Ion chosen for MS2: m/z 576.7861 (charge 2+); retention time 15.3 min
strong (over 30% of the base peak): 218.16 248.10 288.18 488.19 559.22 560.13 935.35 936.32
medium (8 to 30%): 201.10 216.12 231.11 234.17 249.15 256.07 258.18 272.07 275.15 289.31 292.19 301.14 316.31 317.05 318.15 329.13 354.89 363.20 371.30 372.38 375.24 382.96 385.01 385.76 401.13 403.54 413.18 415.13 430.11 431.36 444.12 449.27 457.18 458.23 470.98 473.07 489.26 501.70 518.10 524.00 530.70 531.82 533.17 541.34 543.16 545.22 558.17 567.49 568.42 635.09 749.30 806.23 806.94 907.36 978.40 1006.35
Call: RYESVNGEAK - 0.98
Mods: none
Molecular formula: C48H77N15O18
Calculated mass: 1151.5571 Da
Mass error: +0.5 ppm
Bond coverage: 4 of 9
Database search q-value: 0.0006
Taxon: Bacillus subtilis
Neutral mass: 1151.558 Da
Order taken from the database: R1-N6
Matched peaks: 218.16 y2 | 518.10 y5 or b4-H2O | 749.30 b6 | 806.23 b7 | 935.35 b8 | 936.32 b8 M+1 | 978.40 a9 or y9-H2O | 1006.35 b9

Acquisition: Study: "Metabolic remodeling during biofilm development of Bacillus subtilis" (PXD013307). Species: Bacillus subtilis subsp. subtilis NCIB 3610 = ATCC 6051 = DSM 10. Recorded for this sample: strain: NCIB 3610; material: pellicle biofilm cells; time: 32 h. The peptides come from proteins digested with trypsin. The technique used to fragment the peptides was HCD. Fragment masses are of low resolution, good to about 0.5 m/z.